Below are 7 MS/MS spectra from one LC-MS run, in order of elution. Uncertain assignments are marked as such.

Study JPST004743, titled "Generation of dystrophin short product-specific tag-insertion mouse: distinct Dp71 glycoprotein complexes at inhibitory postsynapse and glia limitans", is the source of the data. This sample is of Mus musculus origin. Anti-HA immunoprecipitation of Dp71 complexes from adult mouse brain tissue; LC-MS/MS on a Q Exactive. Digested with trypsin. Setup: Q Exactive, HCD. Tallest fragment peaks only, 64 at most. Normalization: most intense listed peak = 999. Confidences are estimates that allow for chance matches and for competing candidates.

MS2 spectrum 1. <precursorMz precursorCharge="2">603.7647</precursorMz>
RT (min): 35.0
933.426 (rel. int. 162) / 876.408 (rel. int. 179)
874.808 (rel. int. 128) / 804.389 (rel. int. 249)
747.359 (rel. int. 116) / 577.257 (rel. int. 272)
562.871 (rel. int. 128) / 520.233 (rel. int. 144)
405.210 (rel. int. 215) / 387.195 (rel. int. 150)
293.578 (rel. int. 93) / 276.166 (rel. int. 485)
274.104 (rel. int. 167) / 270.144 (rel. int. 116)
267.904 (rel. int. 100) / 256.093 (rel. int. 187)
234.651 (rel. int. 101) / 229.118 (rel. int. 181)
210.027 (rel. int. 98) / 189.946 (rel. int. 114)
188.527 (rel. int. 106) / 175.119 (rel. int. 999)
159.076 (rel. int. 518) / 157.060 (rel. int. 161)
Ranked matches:
1. GSEENLD[Carbamidomethyl]ETR, probability 65%
2. GSEE[Carbamidomethyl]NLDETR, probability 10%
The doubt is over which residue is modified.
Fragment matches (best match): y1 = 175.12; y2 = 276.17; y4 = 577.26; y6 = 804.39; y3 = 405.21; b3-H2O = 256.09; b3 = 274.10; y7 = 933.43; y3-H2O = 387.20

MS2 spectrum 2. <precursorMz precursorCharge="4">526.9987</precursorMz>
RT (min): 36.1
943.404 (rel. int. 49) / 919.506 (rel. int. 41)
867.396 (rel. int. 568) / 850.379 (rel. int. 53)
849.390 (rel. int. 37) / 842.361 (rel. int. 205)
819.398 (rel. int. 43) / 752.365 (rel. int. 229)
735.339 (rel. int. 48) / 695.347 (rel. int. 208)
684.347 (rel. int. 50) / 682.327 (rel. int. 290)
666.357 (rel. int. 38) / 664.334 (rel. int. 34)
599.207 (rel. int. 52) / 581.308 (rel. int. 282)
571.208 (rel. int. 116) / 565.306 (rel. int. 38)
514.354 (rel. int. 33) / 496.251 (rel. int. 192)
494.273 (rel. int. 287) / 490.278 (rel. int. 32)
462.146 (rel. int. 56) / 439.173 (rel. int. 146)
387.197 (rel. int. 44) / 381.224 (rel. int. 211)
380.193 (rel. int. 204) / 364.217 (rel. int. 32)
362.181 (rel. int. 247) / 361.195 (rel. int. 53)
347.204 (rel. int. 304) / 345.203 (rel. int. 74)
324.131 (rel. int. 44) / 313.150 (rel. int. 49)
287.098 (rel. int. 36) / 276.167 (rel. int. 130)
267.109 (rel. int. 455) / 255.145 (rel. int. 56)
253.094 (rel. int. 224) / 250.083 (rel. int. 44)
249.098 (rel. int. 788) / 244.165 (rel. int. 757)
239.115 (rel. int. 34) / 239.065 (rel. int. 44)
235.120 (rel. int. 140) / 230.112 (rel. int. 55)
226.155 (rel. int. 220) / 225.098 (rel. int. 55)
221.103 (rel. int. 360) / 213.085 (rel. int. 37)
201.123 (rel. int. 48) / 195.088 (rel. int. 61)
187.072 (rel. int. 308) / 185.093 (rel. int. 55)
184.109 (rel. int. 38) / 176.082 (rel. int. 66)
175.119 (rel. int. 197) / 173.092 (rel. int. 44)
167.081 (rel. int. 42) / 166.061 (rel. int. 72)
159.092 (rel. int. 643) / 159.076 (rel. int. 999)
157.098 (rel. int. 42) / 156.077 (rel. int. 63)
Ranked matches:
1. EHLKGHETQTTC[Carbamidomethyl]WDHPK via the M+1 peak, probability 98%
PTMs: carbamidomethylation on C12
Bonds covered: 9 of 16
Source protein: Dystrophin Dp71b (Dmd, A0A023ZT56)
Species: Mus musculus
Fragment matches: b2-H2O = 249.10; y2 = 244.17; imm(W) = 159.09; b2 = 267.11; y5 = 682.33; b3-H2O = 362.18; y2-H2O = 226.16; y3 = 381.22; y6 = 842.36; b3 = 380.19; y4 = 496.25; int WDH = 439.17; int C[Carbamidomethyl]WD = 462.15; int C[Carbamidomethyl]WDH = 599.21; y7 = 943.40; int GHE = 324.13; b5 = 565.31; a2 = 239.12; b4-H2O = 490.28

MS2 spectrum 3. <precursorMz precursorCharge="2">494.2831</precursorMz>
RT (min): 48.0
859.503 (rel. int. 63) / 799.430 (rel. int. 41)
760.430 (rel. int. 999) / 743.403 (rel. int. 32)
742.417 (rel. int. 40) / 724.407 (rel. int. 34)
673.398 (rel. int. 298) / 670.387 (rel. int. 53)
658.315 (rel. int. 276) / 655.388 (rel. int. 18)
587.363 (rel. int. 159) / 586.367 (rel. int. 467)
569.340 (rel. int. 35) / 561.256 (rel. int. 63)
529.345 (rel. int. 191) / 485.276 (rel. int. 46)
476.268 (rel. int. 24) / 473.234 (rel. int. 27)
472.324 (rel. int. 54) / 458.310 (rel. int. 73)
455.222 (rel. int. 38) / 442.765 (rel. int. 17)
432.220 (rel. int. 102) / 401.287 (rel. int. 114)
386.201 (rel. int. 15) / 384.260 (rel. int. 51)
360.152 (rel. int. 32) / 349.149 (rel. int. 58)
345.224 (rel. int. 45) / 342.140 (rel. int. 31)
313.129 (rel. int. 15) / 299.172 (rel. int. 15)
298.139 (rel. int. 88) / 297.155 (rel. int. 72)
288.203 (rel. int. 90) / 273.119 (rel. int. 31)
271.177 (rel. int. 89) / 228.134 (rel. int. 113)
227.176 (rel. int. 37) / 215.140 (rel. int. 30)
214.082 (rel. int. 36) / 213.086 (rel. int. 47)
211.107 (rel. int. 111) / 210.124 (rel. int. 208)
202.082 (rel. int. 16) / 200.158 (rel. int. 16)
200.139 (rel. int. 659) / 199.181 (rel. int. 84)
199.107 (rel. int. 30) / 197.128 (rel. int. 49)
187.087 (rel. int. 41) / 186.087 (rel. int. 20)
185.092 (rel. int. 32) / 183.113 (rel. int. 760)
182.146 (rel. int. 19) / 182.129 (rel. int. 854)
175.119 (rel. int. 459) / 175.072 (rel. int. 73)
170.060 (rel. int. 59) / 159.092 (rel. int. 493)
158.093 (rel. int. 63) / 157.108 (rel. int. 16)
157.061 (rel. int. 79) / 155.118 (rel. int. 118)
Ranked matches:
1. QVSSGGALLR, probability 75%
Fragment matches: y8 = 760.43; a2 = 200.14; y6 = 586.37; y1 = 175.12; y7 = 673.40; b2-H2O = 210.12; y5 = 529.35; y3 = 401.29; b2 = 228.13; b2-NH3 = 211.11; y2 = 288.20; y2-NH3 = 271.18; b3-NH3 = 298.14; int LL-CO = 199.18; int SS-H2O = 157.06; int SS = 175.07; b3-H2O = 297.16; y1-NH3 = 158.09; y9 = 859.50; y4 = 472.32; y3-NH3 = 384.26; prec-H2O++ = 485.28; y8-H2O = 742.42; int LL = 227.18; y6-NH3 = 569.34; y8-NH3 = 743.40; int SGGA = 273.12; int GGA = 186.09; y7-H2O = 655.39; y1-H2O = 157.11; int SGG = 202.08; int GGAL = 299.17

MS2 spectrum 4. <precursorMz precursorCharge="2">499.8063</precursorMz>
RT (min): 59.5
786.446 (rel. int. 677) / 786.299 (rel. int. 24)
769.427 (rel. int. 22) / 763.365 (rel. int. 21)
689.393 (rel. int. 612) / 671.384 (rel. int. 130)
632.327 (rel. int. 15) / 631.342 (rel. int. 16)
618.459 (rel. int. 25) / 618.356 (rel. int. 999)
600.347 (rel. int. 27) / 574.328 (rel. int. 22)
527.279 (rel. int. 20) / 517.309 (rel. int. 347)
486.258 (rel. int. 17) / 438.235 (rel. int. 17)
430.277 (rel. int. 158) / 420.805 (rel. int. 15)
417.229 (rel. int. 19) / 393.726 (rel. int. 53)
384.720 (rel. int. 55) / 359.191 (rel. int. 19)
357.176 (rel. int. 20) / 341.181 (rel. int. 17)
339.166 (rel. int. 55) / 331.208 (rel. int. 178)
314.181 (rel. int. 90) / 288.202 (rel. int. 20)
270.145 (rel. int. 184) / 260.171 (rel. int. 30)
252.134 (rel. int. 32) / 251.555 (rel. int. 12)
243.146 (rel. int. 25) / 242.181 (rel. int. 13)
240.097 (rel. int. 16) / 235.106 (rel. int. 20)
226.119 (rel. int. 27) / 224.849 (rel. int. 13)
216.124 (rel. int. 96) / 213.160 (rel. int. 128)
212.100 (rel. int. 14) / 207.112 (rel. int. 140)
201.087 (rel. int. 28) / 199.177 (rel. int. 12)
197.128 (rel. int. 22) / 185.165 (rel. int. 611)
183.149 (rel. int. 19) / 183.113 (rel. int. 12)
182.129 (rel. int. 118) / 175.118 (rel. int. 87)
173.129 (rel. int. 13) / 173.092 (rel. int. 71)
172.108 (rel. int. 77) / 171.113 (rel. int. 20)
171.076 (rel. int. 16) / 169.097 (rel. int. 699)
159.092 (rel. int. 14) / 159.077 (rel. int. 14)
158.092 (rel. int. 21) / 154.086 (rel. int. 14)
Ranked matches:
1. LVPATSVAAR[Methyl], probability 70%
Fragment matches: y6 = 618.36; int PA = 169.10; y8 = 786.45; y7 = 689.39; a2 = 185.17; y5 = 517.31; int PAT = 270.15; y3 = 331.21; y4 = 430.28; y7-H2O = 671.38; b2 = 213.16; y3-NH3 = 314.18; y1-NH3 = 172.11; int AT = 173.09; y8-H2O++ = 384.72; y8++ = 393.73; int PAT-H2O = 252.13; y2 = 260.17; y6-H2O = 600.35; y2-NH3 = 243.15; y8-NH3 = 769.43; int VP = 197.13; int VA = 171.11; int PATSVA = 527.28; int PATS = 357.18; int ATSV = 359.19

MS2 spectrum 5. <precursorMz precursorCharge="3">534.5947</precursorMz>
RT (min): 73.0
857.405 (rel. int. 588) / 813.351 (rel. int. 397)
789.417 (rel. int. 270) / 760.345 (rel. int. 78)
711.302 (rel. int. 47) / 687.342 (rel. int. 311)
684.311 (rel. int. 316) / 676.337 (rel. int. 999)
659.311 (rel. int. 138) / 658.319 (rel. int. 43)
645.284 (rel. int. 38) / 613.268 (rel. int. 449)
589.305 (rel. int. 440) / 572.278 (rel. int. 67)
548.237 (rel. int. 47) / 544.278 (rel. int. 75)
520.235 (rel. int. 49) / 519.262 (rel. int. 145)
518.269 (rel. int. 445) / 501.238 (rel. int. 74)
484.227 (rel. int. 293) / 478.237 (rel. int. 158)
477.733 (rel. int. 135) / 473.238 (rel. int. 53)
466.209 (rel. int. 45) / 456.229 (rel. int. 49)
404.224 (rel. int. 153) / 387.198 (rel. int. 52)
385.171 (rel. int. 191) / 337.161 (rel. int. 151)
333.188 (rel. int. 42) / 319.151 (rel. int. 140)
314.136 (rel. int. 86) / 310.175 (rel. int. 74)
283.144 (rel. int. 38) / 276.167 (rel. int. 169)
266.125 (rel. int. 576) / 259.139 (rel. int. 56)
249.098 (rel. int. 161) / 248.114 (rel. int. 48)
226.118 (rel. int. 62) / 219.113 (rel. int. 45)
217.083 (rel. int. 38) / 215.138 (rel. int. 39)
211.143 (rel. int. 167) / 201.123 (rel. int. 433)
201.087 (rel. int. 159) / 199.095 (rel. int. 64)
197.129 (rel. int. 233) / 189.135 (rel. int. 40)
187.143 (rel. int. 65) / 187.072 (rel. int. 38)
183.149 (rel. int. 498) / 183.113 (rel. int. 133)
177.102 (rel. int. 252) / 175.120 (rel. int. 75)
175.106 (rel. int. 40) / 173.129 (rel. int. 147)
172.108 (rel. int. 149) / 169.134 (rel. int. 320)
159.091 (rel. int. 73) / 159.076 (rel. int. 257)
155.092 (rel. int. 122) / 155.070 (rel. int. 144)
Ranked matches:
1. HQAFEAELSANQSR[Methyl], probability 90%
PTMs: methylation on R14
Bonds covered: 12 of 13
Source protein: Spectrin alpha chain, non-erythrocytic 1 (Sptan1, P16546)
Species: Mus musculus
Fragment matches: y6 = 676.34; b2 = 266.13; b5 = 613.27; y4 = 518.27; y5 = 589.31; int LS = 201.12; b7 = 813.35; b6 = 684.31; b4 = 484.23; y7 = 789.42; int SA = 159.08; y2 = 276.17; b2-NH3 = 249.10; int EA = 201.09; y3 = 404.22; b3 = 337.16; y1-NH3 = 172.11; int LS-CO = 173.13; b3-H2O = 319.15; y6-NH3 = 659.31; int LS-H2O = 183.11; y4-NH3 = 501.24; y5-NH3 = 572.28; y2-NH3 = 259.14; y3-NH3 = 387.20; b2-H2O = 248.11; int AF = 219.11; y6-H2O = 658.32; y1 = 189.14

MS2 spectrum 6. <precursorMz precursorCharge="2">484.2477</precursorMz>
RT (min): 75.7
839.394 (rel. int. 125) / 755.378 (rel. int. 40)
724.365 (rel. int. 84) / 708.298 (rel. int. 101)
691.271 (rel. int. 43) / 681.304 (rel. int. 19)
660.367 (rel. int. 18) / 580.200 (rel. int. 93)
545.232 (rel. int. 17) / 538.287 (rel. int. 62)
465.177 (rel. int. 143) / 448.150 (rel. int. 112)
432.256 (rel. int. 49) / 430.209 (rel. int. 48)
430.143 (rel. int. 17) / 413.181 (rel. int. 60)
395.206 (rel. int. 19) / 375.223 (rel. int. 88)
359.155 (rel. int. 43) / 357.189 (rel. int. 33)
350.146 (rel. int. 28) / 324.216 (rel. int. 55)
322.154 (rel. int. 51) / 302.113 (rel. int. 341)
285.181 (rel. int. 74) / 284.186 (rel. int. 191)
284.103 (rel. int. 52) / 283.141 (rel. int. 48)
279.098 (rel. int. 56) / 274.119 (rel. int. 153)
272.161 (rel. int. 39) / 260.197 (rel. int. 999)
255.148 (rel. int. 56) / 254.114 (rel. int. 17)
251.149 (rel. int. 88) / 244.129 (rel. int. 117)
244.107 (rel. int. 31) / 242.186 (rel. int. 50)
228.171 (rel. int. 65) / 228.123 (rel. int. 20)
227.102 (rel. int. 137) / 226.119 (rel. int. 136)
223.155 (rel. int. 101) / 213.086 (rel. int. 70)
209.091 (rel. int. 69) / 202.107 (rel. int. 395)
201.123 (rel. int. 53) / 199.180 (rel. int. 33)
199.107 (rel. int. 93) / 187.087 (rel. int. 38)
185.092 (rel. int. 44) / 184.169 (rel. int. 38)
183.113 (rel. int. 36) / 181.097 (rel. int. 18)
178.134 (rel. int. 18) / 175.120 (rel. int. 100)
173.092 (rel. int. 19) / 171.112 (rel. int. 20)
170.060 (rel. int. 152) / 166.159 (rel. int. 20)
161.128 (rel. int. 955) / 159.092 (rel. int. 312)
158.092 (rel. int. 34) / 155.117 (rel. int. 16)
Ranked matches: none found

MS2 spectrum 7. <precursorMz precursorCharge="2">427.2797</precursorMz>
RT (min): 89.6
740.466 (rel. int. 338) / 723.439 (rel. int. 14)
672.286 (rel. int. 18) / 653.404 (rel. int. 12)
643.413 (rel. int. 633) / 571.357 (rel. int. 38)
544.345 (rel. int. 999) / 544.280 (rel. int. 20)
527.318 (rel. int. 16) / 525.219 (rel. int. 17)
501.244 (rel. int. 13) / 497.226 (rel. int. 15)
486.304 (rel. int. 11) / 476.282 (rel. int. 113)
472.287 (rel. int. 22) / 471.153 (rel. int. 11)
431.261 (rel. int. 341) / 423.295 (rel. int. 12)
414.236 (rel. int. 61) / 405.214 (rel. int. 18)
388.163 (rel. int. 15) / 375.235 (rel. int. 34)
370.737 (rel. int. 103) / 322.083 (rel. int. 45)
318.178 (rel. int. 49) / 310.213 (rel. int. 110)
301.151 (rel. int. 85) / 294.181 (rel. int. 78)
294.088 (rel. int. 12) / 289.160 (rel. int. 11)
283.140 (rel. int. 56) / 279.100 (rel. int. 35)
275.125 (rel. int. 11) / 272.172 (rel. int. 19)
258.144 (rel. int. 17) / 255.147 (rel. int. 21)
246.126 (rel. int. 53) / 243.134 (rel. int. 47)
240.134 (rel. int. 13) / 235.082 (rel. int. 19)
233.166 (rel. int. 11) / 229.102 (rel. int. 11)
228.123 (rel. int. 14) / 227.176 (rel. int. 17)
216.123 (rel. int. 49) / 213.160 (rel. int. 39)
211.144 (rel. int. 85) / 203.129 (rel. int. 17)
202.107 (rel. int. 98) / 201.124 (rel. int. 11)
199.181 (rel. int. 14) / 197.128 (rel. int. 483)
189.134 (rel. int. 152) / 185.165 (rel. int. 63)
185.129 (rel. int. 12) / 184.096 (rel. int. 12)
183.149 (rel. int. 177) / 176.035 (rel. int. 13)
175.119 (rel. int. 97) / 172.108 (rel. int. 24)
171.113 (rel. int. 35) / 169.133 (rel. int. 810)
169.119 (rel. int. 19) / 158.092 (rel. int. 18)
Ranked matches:
1. IPVIIER[Methyl], probability 55%
2. IPVIIE[Methyl]R, probability 35%
The doubt is over which residue is modified.
Fragment matches (best match): y4 = 544.35; int PV-CO = 169.13; y5 = 643.41; int PV = 197.13; y3 = 431.26; y6 = 740.47; a2 = 183.15; y1 = 189.13; b3 = 310.21; y6++ = 370.74; y2-NH3 = 301.15; b2 = 211.14; int VI-CO = 185.17; y3-NH3 = 414.24; y2 = 318.18; int IE = 243.13; int VI = 213.16; y1-NH3 = 172.11; int II = 227.18; y4-NH3 = 527.32; y6-NH3 = 723.44; int II-CO = 199.18; b4 = 423.30